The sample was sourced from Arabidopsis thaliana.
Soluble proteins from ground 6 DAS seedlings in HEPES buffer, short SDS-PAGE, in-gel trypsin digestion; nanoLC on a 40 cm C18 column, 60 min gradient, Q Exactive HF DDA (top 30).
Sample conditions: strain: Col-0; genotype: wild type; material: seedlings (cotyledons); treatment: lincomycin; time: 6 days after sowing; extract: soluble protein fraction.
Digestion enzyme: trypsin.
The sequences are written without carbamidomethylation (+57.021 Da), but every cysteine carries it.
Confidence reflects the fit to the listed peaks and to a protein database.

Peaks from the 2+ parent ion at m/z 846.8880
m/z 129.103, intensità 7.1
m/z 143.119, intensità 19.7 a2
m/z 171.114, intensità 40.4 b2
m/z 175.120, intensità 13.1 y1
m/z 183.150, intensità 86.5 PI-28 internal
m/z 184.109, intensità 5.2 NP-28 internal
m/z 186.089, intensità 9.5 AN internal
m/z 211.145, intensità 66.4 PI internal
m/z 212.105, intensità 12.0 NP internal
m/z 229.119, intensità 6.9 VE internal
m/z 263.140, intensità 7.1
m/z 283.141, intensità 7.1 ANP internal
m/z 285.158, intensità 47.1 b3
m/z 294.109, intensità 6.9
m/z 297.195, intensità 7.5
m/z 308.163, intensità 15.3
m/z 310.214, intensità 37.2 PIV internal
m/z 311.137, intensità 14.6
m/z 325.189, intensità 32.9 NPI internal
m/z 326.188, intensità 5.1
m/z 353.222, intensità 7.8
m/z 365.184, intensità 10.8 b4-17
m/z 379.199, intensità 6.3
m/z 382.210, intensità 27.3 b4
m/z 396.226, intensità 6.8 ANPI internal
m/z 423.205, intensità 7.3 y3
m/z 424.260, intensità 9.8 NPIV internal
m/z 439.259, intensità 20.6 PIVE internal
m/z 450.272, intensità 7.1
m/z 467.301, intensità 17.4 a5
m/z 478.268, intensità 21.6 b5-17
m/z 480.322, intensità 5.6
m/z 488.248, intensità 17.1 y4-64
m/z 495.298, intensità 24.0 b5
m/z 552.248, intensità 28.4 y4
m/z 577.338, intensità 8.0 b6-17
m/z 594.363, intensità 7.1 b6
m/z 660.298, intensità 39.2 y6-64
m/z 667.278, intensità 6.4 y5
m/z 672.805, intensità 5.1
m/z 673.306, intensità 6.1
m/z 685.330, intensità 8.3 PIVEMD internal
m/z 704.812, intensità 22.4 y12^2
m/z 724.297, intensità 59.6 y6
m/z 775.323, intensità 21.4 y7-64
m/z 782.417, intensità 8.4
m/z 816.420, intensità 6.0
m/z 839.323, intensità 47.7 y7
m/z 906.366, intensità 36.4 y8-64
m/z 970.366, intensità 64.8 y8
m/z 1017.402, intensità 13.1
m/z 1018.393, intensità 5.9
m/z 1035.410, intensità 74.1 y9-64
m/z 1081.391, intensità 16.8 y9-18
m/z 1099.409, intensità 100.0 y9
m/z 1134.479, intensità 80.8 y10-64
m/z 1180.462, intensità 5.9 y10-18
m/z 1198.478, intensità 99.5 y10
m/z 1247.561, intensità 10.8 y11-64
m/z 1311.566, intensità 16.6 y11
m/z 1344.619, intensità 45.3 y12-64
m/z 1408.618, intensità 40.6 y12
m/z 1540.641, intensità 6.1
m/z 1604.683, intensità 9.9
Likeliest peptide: VANPIVEMDGDEM(ox)TR (0.99)
PTMs: oxidation on M13 | Chemical formula: C68H113N19O27S2 | Calculated monoisotopic mass: 1691.7495 Da | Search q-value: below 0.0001 | Protein: Cytosolic isocitrate dehydrogenase [NADP] (CICDH, Q9SRZ6) | Protein positions: 8-22 | Taxon: Arabidopsis thaliana | Observed mass: 1691.761 Da